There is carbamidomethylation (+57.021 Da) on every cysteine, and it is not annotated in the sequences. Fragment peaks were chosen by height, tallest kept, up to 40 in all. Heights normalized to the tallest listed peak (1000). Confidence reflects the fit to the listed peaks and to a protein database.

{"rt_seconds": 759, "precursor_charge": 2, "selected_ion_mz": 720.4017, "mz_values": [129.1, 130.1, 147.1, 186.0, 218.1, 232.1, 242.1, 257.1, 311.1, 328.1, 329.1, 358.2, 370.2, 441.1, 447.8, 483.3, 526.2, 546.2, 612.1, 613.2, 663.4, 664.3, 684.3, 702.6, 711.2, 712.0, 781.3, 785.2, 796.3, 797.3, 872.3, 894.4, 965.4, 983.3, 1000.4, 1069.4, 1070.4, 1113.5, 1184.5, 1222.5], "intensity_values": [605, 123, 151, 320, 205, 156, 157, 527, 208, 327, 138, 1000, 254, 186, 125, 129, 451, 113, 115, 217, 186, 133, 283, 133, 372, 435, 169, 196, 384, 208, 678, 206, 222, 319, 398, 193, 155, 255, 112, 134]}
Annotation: a1 (129.1) | parent-H2O^2 (711.2) | b9 (965.4) | b8 (894.4) | y2 (218.1) | b7 (781.3) | y1 (147.1) | b11 (1222.5) | b9^2 (483.3) | b8^2 (447.8) | y5 (546.2)
Candidates:
  RPNNSVILAQEAK (very likely, 90%)
Mods: none
Monoisotopic mass: 1438.7892 Da
Mass error: -0.3 ppm
Share of listed intensity explained: 23%
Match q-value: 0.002
Source protein: U5 small nuclear ribonucleoprotein 40 kDa protein (Dmel\CG3436, Q9VPL0)
Position in protein: 5-17
Species: Drosophila melanogaster
Neutral mass: 1438.789 Da

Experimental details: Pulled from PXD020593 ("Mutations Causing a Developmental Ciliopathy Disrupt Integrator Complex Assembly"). The study covers Drosophila melanogaster and Homo sapiens. Experimental condition: strain: S2. Protease: trypsin. Run on Orbitrap Fusion. The fragment scans are low resolution (about ±0.5 m/z).